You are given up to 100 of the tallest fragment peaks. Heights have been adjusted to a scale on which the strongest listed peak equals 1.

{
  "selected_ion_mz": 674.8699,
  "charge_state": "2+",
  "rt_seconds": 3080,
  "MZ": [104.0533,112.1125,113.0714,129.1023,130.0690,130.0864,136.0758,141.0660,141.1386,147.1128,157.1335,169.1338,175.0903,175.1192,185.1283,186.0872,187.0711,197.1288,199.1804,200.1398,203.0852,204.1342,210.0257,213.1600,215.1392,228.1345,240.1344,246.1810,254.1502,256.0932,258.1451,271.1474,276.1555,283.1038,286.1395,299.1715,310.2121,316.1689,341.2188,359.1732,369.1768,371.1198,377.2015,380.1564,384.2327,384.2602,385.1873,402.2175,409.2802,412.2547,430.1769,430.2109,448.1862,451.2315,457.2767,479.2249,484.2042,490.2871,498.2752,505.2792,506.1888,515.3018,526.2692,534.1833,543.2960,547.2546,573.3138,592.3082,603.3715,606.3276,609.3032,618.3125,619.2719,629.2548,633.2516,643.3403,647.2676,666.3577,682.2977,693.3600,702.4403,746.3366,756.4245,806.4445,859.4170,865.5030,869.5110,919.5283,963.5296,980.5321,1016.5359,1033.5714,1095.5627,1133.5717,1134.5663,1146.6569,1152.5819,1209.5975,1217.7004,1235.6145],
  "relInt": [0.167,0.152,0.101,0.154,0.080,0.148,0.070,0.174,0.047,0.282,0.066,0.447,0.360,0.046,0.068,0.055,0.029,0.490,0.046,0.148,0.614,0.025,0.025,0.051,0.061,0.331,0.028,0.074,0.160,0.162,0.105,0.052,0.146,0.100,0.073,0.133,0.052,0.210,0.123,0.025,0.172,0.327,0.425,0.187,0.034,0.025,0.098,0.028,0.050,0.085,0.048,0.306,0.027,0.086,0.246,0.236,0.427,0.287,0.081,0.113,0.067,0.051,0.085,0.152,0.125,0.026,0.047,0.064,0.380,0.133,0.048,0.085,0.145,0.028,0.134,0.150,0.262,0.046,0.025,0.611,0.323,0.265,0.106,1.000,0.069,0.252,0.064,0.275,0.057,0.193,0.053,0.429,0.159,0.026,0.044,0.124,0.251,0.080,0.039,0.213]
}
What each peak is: 104.0533 = Imm-M, 129.1023 = y_1-H2O, 130.0864 = y_1-NH3, 147.1128 = y_1, 175.0903 = a_2, 203.0852 = b_2, 246.1810 = y_2, 299.1715 = internal ALN, 316.1689 = b_3, 341.2188 = internal LNI, 359.1732 = internal GAMV, 402.2175 = a_4, 412.2547 = internal ALNI, 430.2109 = b_4, 505.2792 = y_5, 515.3018 = a_5, 526.2692 = b_5-NH3, 543.2960 = b_5, 606.3276 = y_6, 666.3577 = precursor-NH3++, 693.3600 = y_7, 806.4445 = y_8, 919.5283 = y_9, 1016.5359 = y_10-NH3, 1033.5714 = y_10, 1146.6569 = y_11, 1217.7004 = y_12
Interpretation: MALNILSTGAMVK - 0.99
Modified residues: none
Formula: C58H105N15O17S2
Theoretical neutral mass: 1347.7254 Da
Bonds covered: 10 of 12
From protein: N-acetylmuramic acid 6-phosphate etherase (murQ, P73585)
Location: 209-221
Taxon: Synechocystis sp.
Neutral mass: 1347.725 Da

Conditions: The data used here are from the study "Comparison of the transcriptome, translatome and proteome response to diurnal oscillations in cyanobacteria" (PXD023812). Sampled organism(s): Synechocystis sp. PCC 6803 substr. GT-I. The enzyme used for digestion was trypsin. Instrument: Q Exactive HF, HCD.